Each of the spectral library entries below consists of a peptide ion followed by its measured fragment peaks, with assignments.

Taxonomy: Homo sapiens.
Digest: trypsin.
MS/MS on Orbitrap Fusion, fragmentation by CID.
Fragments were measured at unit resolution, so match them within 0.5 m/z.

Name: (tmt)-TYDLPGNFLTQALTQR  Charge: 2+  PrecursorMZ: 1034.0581
[
1. 588.21 ... 5 y5
2. 608.35 ... 8
3. 609.28 ... 100 b3
4. 610.01 ... 6
5. 611.19 ... 4
6. 722.25 ... 29 b4
7. 725.49 ... 9
8. 817.25 ... 8 y7
9. 821.71 ... 5
10. 835.51 ... 5
11. 898.24 ... 5
12. 930.70 ... 6
13. 987.98 ... 11
14. 990.53 ... 7 b7
15. 1001.90 ... 14
16. 1002.70 ... 5
17. 1003.55 ... 4
18. 1005.54 ... 5
19. 1011.95 ... 6
20. 1025.25 ... 11 prec-H2O 2+
21. 1071.15 ... 8
22. 1077.50 ... 7 y9
23. 1097.38 ... 9
24. 1206.65 ... 6
25. 1207.85 ... 5
26. 1245.60 ... 4
27. 1246.49 ... 7
28. 1248.55 ... 7 y11
29. 1328.72 ... 5 y12-NH3
30. 1342.64 ... 7
31. 1345.63 ... 79 y12
32. 1346.65 ... 13 y12 iso1
33. 1440.61 ... 7 y13-H2O
34. 1441.64 ... 6
35. 1456.72 ... 8
36. 1458.72 ... 90 y13
37. 1459.84 ... 20 y13 iso1
38. 1736.77 ... 6 y15
39. 1892.93 ... 7 b15
40. 1912.92 ... 4
]
Chance of being right: 0.99